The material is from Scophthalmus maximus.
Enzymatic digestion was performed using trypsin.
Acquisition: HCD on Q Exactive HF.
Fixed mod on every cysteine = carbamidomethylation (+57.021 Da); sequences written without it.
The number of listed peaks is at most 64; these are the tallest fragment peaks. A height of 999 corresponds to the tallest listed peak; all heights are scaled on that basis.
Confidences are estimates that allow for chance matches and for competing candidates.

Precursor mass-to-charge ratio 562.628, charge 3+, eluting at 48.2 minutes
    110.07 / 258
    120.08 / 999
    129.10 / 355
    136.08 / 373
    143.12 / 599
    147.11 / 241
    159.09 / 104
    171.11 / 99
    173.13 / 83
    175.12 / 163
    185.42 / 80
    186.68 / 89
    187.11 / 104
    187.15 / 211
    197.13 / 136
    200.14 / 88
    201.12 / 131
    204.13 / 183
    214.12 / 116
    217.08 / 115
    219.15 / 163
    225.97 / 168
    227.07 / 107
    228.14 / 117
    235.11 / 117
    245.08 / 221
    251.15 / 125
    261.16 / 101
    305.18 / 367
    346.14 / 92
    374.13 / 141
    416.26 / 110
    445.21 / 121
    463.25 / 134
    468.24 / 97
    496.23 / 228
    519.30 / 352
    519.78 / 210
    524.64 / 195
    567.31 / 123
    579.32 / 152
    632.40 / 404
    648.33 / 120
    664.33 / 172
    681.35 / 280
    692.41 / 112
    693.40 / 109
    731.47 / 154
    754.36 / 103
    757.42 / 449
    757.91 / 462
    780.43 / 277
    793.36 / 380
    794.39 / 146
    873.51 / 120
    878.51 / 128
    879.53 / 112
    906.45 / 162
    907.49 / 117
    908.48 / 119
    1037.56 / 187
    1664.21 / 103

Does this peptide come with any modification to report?
No, there is none to report.

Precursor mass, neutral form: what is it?
(m/z − 1.00728) × 3 = 1684.862 Da.

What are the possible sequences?
1) NLHMPAEIVNYVASK	99%

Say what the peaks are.
793.36 is b7, 136.08 is Y immonium, 305.18 is y3, 129.10 is y1-H2O, 681.35 is y6, 780.43 is y7, 110.07 is H immonium, 147.11 is y1, 496.23 is b4, 664.33 is b6, 906.45 is b8, 567.31 is y5, 445.21 is b8-NH3^2+, 228.14 is b2, 468.24 is a4, 200.14 is a2

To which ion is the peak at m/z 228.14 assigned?
It is b2 at m/z 228.14: the first 2 residues (NL), charge 1+.